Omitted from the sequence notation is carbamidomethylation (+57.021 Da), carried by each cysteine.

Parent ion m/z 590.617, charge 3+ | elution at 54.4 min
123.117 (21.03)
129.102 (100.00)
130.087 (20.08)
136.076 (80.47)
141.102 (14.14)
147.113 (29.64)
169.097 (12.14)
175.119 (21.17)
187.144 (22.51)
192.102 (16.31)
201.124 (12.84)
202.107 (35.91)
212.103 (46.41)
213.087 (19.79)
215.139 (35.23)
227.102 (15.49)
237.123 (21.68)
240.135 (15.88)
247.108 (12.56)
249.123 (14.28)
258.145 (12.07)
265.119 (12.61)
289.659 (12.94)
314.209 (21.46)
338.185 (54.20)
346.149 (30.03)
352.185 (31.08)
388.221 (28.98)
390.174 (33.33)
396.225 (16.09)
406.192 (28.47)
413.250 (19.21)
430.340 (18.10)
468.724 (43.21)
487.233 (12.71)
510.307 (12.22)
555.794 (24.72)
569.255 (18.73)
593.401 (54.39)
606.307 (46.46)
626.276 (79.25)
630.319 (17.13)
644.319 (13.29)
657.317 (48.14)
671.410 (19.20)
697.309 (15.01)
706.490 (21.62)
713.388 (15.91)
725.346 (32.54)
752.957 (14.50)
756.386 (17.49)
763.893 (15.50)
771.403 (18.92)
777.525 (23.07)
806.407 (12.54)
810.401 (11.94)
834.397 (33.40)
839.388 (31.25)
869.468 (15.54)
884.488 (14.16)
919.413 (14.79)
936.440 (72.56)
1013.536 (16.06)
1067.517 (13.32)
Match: FKGCLPMPNVGYGSDK (99%)
Calculated monoisotopic mass: 1768.8277 Da
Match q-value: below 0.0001
Protein: Ribosomal protein L32 (Esi_0082_0012, D8LTG6)
Position in protein: 50-65
Species: Ectocarpus siliculosus
Order taken from the database: F1-L5, G13-D15
Identified fragments: 147.113 -> y1, 406.192 -> y4, 569.255 -> y5, 626.276 -> y6, 725.346 -> y7, 839.388 -> y8, 936.440 -> y9, 468.724 -> y9^2, 606.307 -> b5, 352.185 -> b6^2, 834.397 -> b7, 129.102 -> y1-18, 130.087 -> y1-17, 919.413 -> y9-17, 806.407 -> a7, 136.076 -> imm Y

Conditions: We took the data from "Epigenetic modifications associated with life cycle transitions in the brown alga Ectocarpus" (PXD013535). Source organism: Ectocarpus siliculosus. Sample details: strain: Ec32; material: histones from isolated nuclei; extract: acid-extracted histones, SDS-PAGE gel band, protease digest. Proteolytic enzyme: trypsin. Acquisition: HCD on Q Exactive HF-X.